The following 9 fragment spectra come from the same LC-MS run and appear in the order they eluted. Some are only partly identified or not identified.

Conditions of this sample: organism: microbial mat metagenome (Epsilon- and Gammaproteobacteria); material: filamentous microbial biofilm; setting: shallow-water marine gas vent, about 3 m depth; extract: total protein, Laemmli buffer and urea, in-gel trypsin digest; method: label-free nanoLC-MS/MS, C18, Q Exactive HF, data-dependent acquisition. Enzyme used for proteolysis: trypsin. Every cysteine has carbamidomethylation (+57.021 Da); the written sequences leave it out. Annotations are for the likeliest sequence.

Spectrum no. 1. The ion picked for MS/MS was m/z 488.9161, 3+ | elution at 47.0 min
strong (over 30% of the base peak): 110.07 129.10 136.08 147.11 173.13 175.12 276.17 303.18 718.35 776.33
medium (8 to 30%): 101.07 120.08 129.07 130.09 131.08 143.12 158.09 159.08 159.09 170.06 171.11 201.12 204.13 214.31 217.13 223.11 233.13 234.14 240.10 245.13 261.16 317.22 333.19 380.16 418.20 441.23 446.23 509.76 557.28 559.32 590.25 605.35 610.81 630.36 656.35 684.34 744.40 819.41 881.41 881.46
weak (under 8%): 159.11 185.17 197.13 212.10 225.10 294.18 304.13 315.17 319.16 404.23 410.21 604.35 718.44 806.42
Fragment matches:
ion	m/z
y1	175.12
y4	446.23
y5	559.32
y6	630.36
y7	744.40
y8	881.46
y8(2+)	441.23
y9(2+)	509.76
y11(2+)	610.81
y12(2+)	684.34
b2	245.13
y1-17	158.09
a2	217.13
H immonium	110.07
F immonium	120.08
Match: PFTTHHNALGVDR (99%)
Mass error: -0.3 ppm; Measured neutral mass: 1463.726 Da; Order taken from the database: G10-D12

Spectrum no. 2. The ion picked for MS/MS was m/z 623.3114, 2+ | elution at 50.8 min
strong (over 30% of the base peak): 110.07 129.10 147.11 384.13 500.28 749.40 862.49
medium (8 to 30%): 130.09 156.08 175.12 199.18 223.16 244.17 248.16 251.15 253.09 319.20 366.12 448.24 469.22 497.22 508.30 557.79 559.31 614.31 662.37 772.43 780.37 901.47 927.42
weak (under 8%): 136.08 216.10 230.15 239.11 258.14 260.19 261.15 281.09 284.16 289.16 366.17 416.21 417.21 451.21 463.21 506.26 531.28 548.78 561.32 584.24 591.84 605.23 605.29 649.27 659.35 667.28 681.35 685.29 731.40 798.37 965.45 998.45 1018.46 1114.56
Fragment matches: no assignments
Match: no reliable match
Measured neutral mass: 1244.608 Da

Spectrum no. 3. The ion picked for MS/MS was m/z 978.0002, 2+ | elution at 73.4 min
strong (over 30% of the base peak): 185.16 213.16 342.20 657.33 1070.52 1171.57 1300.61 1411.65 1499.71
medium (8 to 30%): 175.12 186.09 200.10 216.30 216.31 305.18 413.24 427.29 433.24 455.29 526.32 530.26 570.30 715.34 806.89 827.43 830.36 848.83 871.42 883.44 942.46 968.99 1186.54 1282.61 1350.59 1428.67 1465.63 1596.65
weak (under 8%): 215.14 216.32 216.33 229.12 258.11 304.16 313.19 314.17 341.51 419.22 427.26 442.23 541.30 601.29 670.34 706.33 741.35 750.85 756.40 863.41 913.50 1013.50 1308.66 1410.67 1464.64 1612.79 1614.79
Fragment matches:
ion	m/z
y3	305.18
y5	433.24
y6	570.30
y7	657.33
y15	1428.67
y16	1499.71
y17	1612.79
y17(2+)	806.89
y18(2+)	871.42
b2	213.16
b3	342.20
b4	455.29
b5	526.32
y15-18	1410.67
y15-17	1411.65
y15-17(2+)	706.33
y16-18(2+)	741.35
a2	185.16
a4	427.29
parent-17(2+)	968.99
int(AN)	186.09
int(VE)	229.12
int(ADA)	258.11
int(EIA)	314.17
int(VEIA)	413.24
Match: LVEIANETGADAISHGATGK as its M+1 isotope (90%)
Measured neutral mass: 1953.986 Da (M+1 peak); Order taken from the database: L1-V2, N6-I13, G16-A17, T18-K20

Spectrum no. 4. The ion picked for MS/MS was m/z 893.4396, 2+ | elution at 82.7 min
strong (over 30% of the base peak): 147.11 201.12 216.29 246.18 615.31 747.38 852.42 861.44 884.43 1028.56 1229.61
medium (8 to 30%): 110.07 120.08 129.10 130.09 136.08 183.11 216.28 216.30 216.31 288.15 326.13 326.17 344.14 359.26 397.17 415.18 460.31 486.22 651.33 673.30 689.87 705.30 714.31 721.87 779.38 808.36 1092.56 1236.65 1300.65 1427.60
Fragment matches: no assignments
Match: unassigned
Measured neutral mass: 1784.865 Da

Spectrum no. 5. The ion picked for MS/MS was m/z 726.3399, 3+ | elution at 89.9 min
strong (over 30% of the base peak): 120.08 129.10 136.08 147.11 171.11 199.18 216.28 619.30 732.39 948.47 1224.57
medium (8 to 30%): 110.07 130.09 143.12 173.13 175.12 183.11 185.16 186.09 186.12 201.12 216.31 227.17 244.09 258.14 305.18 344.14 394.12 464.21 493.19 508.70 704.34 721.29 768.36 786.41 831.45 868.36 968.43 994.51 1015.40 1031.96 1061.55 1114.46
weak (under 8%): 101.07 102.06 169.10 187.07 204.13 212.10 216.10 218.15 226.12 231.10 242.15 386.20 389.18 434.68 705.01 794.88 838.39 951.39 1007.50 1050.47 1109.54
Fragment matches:
ion	m/z
y1	147.11
y8	948.47
y9	1061.55
b3	464.21
b5	721.29
b6	868.36
b6(2+)	434.68
b7	1015.40
b8	1114.46
y1-18	129.10
y1-17	130.09
y2-17	258.14
y3-18	386.20
b8-64	1050.47
parent-64(3+)	704.34
Q immonium	101.07
E immonium	102.06
F immonium	120.08
Match: RFCPCFM(+15.99)VIGETKEEQK as its M+2 isotope (90%)
Measured neutral mass: 2175.998 Da (M+2 peak); Order taken from the database: R1-C3, P4-C5, G10-Q16

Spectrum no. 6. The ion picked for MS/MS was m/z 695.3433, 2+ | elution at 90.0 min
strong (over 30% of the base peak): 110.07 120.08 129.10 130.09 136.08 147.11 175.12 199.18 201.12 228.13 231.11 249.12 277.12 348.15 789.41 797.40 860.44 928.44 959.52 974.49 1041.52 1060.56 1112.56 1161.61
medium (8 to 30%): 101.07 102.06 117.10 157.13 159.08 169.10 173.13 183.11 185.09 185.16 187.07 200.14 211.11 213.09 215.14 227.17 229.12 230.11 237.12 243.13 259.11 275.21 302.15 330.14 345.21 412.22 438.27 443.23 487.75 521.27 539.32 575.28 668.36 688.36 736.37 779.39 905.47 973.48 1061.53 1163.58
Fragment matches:
ion	m/z
y1	147.11
y2	275.21
y3	438.27
y4	539.32
y5	668.36
y6	797.40
y7	928.44
y8	1041.52
y8(2+)	521.27
y9	1112.56
b2	277.12
b3	348.15
y1-18	129.10
y1-17	130.09
y6-18	779.39
b2-18	259.11
b3-18	330.14
b4-18	443.23
a1	102.06
a2	249.12
F immonium	120.08
Y immonium	136.08
Match: EFALMEETYKK as its M+1 isotope (99%)
Measured neutral mass: 1388.672 Da (M+1 peak); Order taken from the database: E1-F2

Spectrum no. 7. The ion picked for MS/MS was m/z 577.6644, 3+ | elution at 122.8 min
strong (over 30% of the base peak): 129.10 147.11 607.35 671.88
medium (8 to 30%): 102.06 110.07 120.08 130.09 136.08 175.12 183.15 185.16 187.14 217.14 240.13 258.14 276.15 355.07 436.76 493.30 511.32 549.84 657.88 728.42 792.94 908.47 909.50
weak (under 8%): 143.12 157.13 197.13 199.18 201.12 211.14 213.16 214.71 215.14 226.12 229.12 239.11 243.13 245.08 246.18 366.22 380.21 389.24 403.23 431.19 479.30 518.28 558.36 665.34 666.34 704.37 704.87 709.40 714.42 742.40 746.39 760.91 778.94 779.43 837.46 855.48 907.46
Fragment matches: no assignments
Match: no confident match
Measured neutral mass: 1729.971 Da

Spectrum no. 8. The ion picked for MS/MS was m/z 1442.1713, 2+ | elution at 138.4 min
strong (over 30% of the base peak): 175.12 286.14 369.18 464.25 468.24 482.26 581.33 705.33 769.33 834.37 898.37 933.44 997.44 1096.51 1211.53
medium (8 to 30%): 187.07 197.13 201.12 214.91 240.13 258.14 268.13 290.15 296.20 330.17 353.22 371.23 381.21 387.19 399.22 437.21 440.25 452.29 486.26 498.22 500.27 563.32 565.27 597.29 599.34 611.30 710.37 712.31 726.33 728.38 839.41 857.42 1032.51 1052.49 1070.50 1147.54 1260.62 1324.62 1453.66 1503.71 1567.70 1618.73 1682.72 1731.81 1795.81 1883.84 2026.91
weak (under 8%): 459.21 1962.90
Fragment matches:
ion	m/z
y1	175.12
y2	290.15
y3	437.21
y4	565.27
b2	187.07
b3	286.14
b4	399.22
b5	500.27
b6	599.34
b7	728.38
b3-18	268.13
b4-18	381.21
b5-18	482.26
b6-18	581.33
b7-18	710.37
b11-18	1070.50
a3	258.14
a4	371.23
int(TVE)	330.17
Match: EGVITVEDGTSLQN(+0.98)ELDVVEGMQFDR as its M+2 isotope (70%); alternatively EGVITVEDGTSLQ(+0.98)NELDVVEGMQFDR as its M+2 isotope (15%); alternatively EGVITVEDGTSLQNELDVVEGMQFDR as its M+3 isotope (5%)
Measured neutral mass: 2882.328 Da (M+2 peak)

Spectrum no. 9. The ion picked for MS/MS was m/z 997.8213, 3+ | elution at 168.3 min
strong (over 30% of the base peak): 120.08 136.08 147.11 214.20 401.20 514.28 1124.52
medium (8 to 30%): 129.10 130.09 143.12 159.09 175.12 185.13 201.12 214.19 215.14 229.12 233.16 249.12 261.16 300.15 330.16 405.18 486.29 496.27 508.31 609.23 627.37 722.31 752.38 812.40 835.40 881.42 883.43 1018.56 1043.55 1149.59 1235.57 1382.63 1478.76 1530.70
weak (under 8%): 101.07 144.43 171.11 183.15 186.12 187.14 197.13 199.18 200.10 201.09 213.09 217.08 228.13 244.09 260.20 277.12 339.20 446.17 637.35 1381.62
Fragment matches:
ion	m/z
y1	147.11
y2	260.20
y4	508.31
y5	637.35
y6	752.38
y7	881.42
y9	1124.52
y11	1381.62
b2	217.08
b3	330.16
b4	401.20
b5	514.28
b6	627.37
y1-18	129.10
y1-17	130.09
b5-18	496.27
a5	486.29
int(GL-28)	143.12
int(GL)	171.11
int(LA)	185.13
int(DL-28)	201.12
int(DL)	229.12
int(IF-28)	233.16
int(TF)	249.12
int(IF)	261.16
int(FE)	277.12
int(DLA)	300.15
int(FEQ)	405.18
int(N(+0.98)GLC)	446.17
Q immonium	101.07
F immonium	120.08
Y immonium	136.08
W immonium	159.09
y11 isotope	1382.63
Match: TDLALIN(+0.98)GLCYIIFEQGWEDETFIK as its M+2 isotope (85%)
Measured neutral mass: 2990.442 Da (M+2 peak); Order taken from the database: T1-D2, N7-F14, E15-Q16, G17-W18, T22-F23